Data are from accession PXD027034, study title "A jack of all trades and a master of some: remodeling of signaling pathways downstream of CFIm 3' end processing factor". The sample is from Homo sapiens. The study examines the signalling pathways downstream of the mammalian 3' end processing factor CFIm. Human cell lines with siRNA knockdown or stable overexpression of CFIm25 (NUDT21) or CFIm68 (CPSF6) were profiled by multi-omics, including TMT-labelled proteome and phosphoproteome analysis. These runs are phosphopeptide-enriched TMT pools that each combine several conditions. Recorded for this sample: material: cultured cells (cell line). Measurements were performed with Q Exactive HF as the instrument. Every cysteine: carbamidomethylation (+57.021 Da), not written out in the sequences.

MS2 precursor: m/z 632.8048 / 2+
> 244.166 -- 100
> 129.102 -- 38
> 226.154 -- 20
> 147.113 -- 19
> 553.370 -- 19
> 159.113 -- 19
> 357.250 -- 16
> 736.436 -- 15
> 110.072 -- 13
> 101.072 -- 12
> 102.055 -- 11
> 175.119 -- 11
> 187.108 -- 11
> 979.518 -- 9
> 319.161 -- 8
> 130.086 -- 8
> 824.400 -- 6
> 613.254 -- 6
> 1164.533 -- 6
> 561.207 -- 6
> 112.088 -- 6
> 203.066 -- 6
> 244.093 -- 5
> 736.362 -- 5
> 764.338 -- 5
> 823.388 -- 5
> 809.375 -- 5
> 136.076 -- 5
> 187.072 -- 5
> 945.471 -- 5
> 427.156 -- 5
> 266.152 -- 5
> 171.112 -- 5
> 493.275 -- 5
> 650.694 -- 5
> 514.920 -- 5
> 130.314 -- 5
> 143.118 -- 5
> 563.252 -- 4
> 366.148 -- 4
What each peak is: no ion series assigned
ID: no peptide assigned
Precursor neutral mass: 1263.595 Da